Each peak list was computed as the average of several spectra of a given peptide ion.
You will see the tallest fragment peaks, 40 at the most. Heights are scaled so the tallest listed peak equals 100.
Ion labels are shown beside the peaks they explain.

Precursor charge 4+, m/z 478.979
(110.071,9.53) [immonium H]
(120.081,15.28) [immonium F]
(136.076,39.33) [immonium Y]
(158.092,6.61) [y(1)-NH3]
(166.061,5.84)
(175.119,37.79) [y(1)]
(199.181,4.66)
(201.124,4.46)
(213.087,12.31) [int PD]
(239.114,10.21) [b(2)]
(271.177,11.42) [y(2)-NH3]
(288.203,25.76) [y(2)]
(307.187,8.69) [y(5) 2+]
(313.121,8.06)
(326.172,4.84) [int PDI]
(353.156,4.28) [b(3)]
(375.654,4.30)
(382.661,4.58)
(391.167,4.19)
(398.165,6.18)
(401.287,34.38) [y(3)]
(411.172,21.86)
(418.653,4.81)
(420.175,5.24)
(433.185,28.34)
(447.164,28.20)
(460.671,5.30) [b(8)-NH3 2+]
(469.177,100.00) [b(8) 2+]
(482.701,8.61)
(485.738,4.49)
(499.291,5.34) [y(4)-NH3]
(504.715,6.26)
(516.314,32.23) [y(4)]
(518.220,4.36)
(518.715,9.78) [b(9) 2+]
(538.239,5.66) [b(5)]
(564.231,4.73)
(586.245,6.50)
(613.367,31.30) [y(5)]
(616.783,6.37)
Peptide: THNQGVFDVYTPDILR with a potassium ion in place of a proton (+37.956 Da) (unlocalised) (confidence 0.99)
Protein: Formate acetyltransferase 1 (pflB, P09373)
Residues: 144-159

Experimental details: The sample under study is from Escherichia coli. Ions fragmented via HCD.